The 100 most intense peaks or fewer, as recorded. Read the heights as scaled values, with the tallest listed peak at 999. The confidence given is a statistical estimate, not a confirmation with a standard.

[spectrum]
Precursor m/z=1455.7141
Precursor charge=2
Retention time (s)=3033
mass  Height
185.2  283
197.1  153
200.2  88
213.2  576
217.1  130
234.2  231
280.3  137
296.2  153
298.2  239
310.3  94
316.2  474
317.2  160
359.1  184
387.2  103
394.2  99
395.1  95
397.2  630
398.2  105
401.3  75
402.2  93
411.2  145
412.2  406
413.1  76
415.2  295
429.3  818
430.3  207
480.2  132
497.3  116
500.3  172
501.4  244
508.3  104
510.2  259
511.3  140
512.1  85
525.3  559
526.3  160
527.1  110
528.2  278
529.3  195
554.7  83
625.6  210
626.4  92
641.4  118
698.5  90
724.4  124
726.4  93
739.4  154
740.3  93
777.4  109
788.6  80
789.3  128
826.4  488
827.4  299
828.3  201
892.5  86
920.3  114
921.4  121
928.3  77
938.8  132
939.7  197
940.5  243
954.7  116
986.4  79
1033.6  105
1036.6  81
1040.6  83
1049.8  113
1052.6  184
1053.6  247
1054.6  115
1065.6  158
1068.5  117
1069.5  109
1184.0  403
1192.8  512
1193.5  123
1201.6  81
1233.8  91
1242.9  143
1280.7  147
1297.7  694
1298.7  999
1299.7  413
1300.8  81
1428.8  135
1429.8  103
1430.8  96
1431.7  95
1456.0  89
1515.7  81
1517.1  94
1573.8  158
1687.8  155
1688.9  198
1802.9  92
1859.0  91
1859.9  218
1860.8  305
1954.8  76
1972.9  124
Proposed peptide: IVTDVPVTNIGDNGSMPFNISNDIYSK 0.99
PTMs: none | Calculated mass: 2909.4117 Da | Precursor error: +0.7 ppm | Explained intensity: 35% | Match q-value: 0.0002 | Protein match: Endoglucanase (Ccel_2392, B8I5I9) | Residues: 290-316 | Protein's organism: Ruminiclostridium cellulolyticum | Precursor neutral mass: 2909.414 Da | Order not shown by the fragments: I1-V2, T3-D4, V5-V7, T8-N9, G11-G14, P17-F18, N19-I20, N22-I24, S26-K27
Marked peaks: a2 (185.2) | b2 (213.2) | y2-NH3 (217.1) | y2 (234.2) | b3-H2O (296.2) | y3 (397.2) | y3 isotope (398.2) | a4 (401.3) | b4-H2O (411.2) | b4 (429.3) | b4 isotope (430.3) | a5 (500.3) | y4 or b5-H2O (510.2) | b7 (724.4) | y6 (739.4) | y6 isotope (740.3) | y7 (826.4) | y7 isotope (827.4) | y18^2 (986.4) | y9-NH3 (1036.6) | b10 (1052.6) | y9 (1053.6) | y9 isotope (1054.6) | y11 (1297.7) | y12 (1428.8) | y12 isotope (1429.8) | y13 (1515.7)

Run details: Recorded for this sample: organism: Ruminiclostridium cellulolyticum + Desulfovibrio vulgaris + Methanospirillum hungatei + Methanosaeta concilii; strain: H10 + Hildenborough + JF-1 + GP6; material: cells (quad-culture cell pellet); medium: modified VM medium with 10 g/L cellulose. The protease here was trypsin. Instrument and fragmentation method: LTQ Orbitrap Elite, HCD. Fragments were measured at unit resolution, so match them within 0.5 m/z.